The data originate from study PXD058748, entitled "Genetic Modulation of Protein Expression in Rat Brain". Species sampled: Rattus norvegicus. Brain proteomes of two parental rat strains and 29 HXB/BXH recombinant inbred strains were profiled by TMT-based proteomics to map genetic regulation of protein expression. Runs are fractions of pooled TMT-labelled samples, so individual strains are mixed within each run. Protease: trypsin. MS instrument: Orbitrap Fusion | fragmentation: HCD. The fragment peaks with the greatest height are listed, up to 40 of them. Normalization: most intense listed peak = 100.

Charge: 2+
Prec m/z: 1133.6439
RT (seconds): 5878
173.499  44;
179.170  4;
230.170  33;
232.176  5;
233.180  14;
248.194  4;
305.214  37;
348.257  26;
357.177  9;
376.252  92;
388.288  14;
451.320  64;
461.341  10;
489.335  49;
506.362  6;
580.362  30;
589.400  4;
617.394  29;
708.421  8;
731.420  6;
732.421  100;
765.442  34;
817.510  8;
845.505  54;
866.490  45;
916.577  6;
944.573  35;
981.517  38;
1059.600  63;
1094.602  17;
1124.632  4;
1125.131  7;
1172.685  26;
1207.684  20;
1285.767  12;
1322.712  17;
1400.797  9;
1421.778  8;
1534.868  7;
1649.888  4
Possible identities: {"[TMTpro]-ALQDLVDLLDTGQEK[TMTpro]": "99%"}
Elemental formula: C87[13C]14H170N20[15N]4O33
Precursor mass error: +0.8 ppm
Matched intensity: 87%
Cleavages seen: 14 of 14
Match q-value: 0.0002
Order not fixed by the main ion series: none
Ion assignments: 732.42 -> b4+, 376.25 -> b1+, 451.32 -> y1+, 1059.60 -> b7+, 845.51 -> b5+, 489.34 -> b2+, 866.49 -> y5+, 981.52 -> y6+, 305.21 -> cleaved tag, 944.57 -> b6+, 765.44 -> y4+, 580.36 -> y2+, 617.39 -> b3+, 1172.69 -> b8+, 348.26 -> a1+, 1207.68 -> y8+, 1322.71 -> y9+, 1094.60 -> y7+, 1285.77 -> b9+, 461.34 -> a2+, 357.18 -> internal-LQD, 1400.80 -> b10+, 817.51 -> a5+, 708.42 -> y3+, 1421.78 -> y10+, 1534.87 -> y11+, 1125.13 -> p-NH3++, 916.58 -> a6+, 589.40 -> a3+, 1124.63 -> p-H2O++, 1649.89 -> y12+